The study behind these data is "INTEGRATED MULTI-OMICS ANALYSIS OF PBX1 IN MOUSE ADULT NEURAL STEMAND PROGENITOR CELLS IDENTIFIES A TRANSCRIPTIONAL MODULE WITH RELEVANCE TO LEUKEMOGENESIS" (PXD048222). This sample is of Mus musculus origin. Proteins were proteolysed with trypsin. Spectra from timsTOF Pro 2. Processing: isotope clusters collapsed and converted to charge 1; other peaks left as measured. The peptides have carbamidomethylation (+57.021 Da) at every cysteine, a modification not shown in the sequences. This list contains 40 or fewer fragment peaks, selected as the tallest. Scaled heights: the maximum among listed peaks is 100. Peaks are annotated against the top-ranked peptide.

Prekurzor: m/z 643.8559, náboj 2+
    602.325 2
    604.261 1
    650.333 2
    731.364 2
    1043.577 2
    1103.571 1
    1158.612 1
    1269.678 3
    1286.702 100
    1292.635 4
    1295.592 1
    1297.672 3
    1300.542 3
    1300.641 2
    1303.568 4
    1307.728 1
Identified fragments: 1043.577 -> y8, 1158.612 -> y9 +D, 1286.702 -> p
What it could be: {"KDEIEREVLR": 0.60, "other": 0.40}
Observed mass: 1285.697 Da